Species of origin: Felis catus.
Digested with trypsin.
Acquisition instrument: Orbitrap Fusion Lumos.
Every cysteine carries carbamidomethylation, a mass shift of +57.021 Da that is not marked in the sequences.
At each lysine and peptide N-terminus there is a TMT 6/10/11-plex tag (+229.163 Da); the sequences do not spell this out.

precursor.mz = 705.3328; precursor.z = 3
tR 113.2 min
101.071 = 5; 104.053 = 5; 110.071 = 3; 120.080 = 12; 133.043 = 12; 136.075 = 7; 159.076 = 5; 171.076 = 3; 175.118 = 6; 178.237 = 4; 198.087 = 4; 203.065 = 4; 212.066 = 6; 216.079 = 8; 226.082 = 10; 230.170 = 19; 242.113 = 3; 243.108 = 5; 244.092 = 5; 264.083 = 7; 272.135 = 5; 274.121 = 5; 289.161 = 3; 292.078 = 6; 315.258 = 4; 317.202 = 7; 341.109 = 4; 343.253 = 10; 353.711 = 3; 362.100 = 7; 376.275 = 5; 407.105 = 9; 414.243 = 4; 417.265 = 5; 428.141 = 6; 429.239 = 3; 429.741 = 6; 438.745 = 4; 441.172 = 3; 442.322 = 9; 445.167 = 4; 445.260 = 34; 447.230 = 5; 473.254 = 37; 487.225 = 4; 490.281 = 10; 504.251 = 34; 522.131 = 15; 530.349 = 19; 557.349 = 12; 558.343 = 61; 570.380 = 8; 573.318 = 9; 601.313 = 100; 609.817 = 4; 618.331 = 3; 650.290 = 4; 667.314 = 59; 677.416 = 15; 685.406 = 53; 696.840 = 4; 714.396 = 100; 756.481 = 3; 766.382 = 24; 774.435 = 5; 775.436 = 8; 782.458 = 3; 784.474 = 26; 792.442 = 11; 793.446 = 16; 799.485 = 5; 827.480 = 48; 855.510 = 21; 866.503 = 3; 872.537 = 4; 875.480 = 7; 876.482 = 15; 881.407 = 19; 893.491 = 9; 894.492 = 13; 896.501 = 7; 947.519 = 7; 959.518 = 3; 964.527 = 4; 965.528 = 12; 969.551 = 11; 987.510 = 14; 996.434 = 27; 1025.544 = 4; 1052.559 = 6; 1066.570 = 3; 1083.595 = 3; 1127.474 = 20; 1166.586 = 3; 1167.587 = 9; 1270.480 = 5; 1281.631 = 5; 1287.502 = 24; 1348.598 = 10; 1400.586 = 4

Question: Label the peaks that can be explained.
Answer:
| m/z | ion |
|---|---|
| 175.118 | y1 +R |
| 289.161 | y2 +N |
| 447.230 | y4 +GT |
| 504.251 | y5 +G |
| 667.314 | y6 +Y |
| 766.382 | y7 +V |
| 881.407 | y8 +D |
| 996.434 | y9 +D |
| 1127.474 | y10 +M |
| 1287.502 | y11 +C |
| 1400.586 | y12 +I |
| 473.254 | b3 +AGD |
| 601.313 | b4 +Q |
| 714.396 | b5 +I |
| 827.480 | b6 +I |
| 987.510 | b7 +C |
| 1348.598 | b10 +MDD |
| 272.135 | y2-NH3 |
| 487.225 | y5-NH3 |
| 650.290 | y6-NH3 |
| 1270.480 | y11-NH3 |
| 445.260 | a3 |
| 573.318 | a4 |
| 799.485 | a6 |
| 959.518 | a7 |
| 159.076 | GT internal |
| 244.092 | DQ internal |
| 264.083 | CM-CO internal |
| 274.121 | IC internal |
| 292.078 | CM internal |
| 362.100 | MDD internal |
| 407.105 | CMD internal |
| 522.131 | CMDD internal |
| 101.071 | Q immonium |
| 104.053 | M immonium |
| 133.043 | C(cam) immonium |
| 136.075 | Y immonium |
| 230.170 | whole tag |

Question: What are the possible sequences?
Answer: AGDQIICMDDVYGGTNR, probability 99%

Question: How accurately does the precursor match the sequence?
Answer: Calculated m/z 705.3330 implies an error of -0.3 ppm.

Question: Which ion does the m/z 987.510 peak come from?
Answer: The signal at m/z 987.510 is annotated b7: the first 7 residues (AGDQIIC), charge 1+.

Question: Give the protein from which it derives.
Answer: Cystathionine gamma-lyase (CTH, A0ABI7Y2U1), residues 103 to 119.

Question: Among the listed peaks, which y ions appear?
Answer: y1, y2, y4, y5, y6, y7, y8, y9, y10, y11 and y12.